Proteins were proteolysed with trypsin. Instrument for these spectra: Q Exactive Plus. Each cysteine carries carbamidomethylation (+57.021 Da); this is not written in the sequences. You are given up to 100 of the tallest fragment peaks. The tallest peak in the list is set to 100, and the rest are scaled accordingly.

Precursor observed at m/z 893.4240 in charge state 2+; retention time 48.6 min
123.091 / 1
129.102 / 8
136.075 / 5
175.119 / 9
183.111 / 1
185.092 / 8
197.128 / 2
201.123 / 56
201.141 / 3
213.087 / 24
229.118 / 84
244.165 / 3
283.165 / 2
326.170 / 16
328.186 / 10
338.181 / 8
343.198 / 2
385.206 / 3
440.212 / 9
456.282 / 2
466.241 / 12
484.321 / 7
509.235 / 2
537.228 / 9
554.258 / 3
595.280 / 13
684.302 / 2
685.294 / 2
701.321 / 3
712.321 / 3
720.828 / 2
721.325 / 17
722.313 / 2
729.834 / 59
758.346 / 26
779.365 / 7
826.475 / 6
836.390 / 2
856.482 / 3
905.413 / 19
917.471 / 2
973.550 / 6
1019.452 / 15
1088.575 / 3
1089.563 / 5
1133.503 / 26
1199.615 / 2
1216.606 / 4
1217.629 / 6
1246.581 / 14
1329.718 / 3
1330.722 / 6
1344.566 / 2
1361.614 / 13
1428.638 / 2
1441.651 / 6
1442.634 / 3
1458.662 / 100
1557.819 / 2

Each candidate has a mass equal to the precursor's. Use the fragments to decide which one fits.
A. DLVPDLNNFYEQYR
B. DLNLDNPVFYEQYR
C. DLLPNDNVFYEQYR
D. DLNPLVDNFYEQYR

DLVPDLNNFYEQYR, option A.

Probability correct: 99%
Peaks accounted for:
mz,ion
1458.662,y(11)
229.118,b(2)
729.834,y(11)++
201.123,a(2)
1133.503,y(8)
758.346,y(5)
213.087,PD internal
905.413,y(6)
721.325,y(11)-NH3++
326.170,PDL internal
1019.452,y(7)
1246.581,y(9)
595.280,y(4)
1361.614,y(10)
466.241,y(3)
328.186,b(3)
175.119,y(1)
440.212,PDLN internal
185.092,PD-CO internal
338.181,y(2)
779.365,y(12)++
1441.651,y(11)-NH3
136.075,Y immonium
701.321,PDLNNF internal
554.258,PDLNN internal
720.828,y(11)-H2O++
197.128,VP internal